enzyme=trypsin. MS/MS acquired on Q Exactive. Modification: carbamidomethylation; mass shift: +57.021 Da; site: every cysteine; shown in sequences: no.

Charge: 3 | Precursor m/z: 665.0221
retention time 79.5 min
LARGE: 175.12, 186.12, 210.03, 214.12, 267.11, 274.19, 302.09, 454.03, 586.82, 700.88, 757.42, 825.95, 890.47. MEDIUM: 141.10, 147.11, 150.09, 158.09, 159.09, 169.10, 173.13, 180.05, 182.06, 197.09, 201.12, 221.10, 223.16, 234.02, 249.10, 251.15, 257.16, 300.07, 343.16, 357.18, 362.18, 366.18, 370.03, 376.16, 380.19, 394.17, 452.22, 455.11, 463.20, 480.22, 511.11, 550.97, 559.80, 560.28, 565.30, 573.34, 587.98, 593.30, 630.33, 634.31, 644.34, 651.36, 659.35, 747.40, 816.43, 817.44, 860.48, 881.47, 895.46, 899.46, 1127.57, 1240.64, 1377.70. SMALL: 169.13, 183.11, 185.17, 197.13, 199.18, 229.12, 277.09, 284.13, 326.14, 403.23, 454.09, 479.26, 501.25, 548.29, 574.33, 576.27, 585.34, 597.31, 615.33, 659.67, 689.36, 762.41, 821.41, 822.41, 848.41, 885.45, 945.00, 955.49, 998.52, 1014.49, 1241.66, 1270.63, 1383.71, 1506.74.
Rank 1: NVEHIIDSLRNEGIEVR [very strong]
PTMs: none
Elemental formula: C84H141N27O29
Precursor error: +2.8 ppm
Share of listed intensity explained: 61%
Bond coverage: 11 of 16
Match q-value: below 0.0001
Measured neutral mass: 1992.044 Da
Order not shown by the fragments: N1-V2, S8-R10, N11-E12, G13-I14
Annotation:
158.09 y1-NH3
173.13 internal SL-CO
175.12 y1
183.11 internal SL-H2O
186.12 a2
197.09 b2-NH3
201.12 internal SL
214.12 b2
223.16 internal HI-CO
229.12 internal VE
249.10 internal EH-H2O
251.15 internal HI
257.16 y2-NH3
267.11 internal EH
274.19 y2
326.14 b3-NH3
343.16 b3
362.18 internal EHI-H2O
366.18 internal VEH
380.19 internal EHI
403.23 y3
452.22 a4
463.20 b4-NH3
479.26 internal VEHI
480.22 b4
550.97 y14+++
573.34 y5
576.27 b5-NH3
586.82 y10++
593.30 b5
644.34 y11++
659.35 prec-NH3+++
689.36 b6-NH3
700.88 y12++
757.42 y13++
816.43 y7
817.44 y14-NH3++
825.95 y14++
881.47 y15-H2O++
890.47 y15++
955.49 y8-NH3